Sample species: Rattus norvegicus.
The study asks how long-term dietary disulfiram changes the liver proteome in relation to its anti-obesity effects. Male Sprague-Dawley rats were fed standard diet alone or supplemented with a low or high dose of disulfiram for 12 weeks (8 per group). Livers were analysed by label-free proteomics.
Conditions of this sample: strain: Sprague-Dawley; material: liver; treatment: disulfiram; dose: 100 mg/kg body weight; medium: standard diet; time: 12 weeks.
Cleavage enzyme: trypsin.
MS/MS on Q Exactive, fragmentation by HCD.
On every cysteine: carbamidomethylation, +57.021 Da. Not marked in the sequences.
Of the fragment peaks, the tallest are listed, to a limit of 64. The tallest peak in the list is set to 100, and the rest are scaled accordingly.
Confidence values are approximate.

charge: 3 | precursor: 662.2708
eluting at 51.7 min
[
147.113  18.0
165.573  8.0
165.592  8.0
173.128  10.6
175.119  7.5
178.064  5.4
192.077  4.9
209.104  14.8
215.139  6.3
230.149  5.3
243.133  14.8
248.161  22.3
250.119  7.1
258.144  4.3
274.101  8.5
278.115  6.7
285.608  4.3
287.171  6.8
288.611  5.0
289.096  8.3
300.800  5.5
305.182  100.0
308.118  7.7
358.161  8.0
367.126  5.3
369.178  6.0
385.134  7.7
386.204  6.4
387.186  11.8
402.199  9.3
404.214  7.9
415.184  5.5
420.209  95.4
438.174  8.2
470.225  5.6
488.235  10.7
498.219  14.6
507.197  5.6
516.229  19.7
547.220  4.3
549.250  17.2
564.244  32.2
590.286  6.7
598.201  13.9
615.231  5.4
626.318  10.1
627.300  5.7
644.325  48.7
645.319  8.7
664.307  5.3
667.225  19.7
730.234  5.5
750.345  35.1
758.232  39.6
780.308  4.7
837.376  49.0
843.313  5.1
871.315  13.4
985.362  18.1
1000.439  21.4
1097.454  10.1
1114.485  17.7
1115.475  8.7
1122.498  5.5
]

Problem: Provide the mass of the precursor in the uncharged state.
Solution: Subtract 1.00728 from the m/z and multiply the result by 3: 1983.791 Da.

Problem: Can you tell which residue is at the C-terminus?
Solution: K = lysine.

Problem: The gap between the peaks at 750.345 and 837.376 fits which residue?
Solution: The gap comes to 87.031. The residue that fits is serine (S), residue mass 87.032.

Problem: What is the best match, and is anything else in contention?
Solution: AHNDCCINYSSVCQEK, 0.99

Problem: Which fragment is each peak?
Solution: 147.113 y1 | 209.104 b2 | 258.144 y2-H2O | 386.204 y3-H2O | 387.186 y3-NH3 | 404.214 y3 | 438.174 b4 | 547.220 y4-NH3 | 564.244 y4 | 598.201 b5 | 730.234 a6 | 750.345 y6 | 758.232 b6 | 837.376 y7 | 871.315 b7 | 985.362 b8 | 1000.439 y8 | 1097.454 y9-NH3 | 1114.485 y9

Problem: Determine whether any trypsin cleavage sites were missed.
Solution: Count: 0.